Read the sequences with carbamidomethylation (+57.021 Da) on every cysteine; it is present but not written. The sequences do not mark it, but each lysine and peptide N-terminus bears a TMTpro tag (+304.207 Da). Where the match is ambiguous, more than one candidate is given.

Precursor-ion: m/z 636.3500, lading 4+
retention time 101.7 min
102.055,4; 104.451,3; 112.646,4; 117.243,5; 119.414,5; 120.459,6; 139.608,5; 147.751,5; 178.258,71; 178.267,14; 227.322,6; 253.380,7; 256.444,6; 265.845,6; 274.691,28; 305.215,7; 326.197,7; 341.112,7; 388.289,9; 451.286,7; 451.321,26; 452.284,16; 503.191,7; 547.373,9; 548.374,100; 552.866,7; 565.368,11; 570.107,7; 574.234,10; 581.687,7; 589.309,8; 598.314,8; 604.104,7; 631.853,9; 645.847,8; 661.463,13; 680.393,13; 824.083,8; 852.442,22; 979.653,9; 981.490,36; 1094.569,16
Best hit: FLDGDELTLADCNLLPK
Reliability: confident, 99%
Molecular formula: C101[13C]14H186N22[15N]4O35S; Matched intensity: 54%; Cleavages seen: 9 of 16; Order taken from the database: G4-D5, T8-L14
Annotated peaks: 102.055 (imm. E), 274.691 (y2^2), 305.215 (cleaved tag), 451.321 (y1), 452.284 (b1), 503.191 (internal DCNL), 548.374 (y2), 565.368 (b2), 631.853 (precursor-H2O^4), 661.463 (y3), 680.393 (b3), 852.442 (b5), 981.490 (b6), 1094.569 (b7)

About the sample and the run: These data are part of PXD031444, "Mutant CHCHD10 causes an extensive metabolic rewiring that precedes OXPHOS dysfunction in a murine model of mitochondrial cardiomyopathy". Species: Mus musculus. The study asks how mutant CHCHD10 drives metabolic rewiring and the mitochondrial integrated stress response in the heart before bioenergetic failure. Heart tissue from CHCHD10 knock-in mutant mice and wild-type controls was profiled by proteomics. Recorded for this sample: material: heart. Enzymatic digestion was performed using trypsin. Instrument and fragmentation method: Orbitrap Fusion Lumos, HCD.